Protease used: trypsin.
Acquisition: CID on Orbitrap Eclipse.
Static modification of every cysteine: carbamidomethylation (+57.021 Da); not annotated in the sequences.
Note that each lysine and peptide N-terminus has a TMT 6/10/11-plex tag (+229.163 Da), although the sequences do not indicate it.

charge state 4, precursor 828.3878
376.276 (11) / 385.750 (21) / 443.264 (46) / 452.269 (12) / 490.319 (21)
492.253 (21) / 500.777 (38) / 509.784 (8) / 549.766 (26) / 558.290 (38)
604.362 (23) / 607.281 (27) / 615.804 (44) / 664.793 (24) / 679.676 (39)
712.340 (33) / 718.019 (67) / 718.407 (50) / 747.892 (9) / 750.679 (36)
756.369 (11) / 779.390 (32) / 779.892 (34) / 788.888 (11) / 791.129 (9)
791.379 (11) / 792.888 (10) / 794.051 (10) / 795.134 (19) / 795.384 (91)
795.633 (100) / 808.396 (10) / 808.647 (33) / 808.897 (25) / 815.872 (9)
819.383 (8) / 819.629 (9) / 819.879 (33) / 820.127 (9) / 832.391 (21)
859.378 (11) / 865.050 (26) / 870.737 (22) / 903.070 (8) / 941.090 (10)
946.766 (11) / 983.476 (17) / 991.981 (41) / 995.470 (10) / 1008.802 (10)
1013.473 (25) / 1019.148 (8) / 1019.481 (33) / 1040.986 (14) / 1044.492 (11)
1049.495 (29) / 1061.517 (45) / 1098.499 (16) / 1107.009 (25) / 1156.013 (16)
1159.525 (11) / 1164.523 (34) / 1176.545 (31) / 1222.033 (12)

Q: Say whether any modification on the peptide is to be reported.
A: Yes, list phosphorylation on S3.

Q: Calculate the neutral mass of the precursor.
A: 3309.522 Da, calculated as (m/z − 1.00728) × 4.

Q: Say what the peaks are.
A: y1 +K 376.276 | y2 +N 490.319 | y3 +N 604.362 | y4 +N 718.407 | y7 +NND 1061.517 | y8 +D 1176.545 | y13++ 991.981 | y14++ +D 1049.495 | y15++ +D 1107.009 | y16++ +D 1164.523 | y17++ +D 1222.033 | b4++ 492.253 | b5++ +D 549.766 | b6++ +D 607.281 | b7++ +D 664.793 | b12+++ 712.340 | b13+++ +D 750.679 | b16+++ +NND 865.050 | b17+++ +N 903.070 | y7-NH3 1044.492 | y8-NH3 1159.525 | y13-NH3++ 983.476 | y14-NH3++ 1040.986 | y15-NH3++ 1098.499 | y16-NH3++ 1156.013 | b3-H3PO4++ 385.750 | b4-H3PO4++ 443.264 | b5-H3PO4++ 500.777 | b6-H3PO4++ 558.290 | b7-H3PO4++ 615.804

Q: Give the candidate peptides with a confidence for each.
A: NKS(ph)DDDDNYKGDDNNDNNNK
Reliability: secure, 99%

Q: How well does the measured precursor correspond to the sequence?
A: Theoretical m/z 828.3871; mass error +0.8 ppm.

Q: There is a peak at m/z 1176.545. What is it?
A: m/z 1176.545 is due to y8, that is, the last 8 residues (DNNDNNNK), charge 1+.

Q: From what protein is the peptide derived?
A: Pre-mRNA-processing-splicing factor 8, putative (PF3D7_0405400, Q8I1X5), residues 886 to 905.

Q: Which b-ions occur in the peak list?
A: b4, b5, b6, b7, b12, b13, b16 and b17.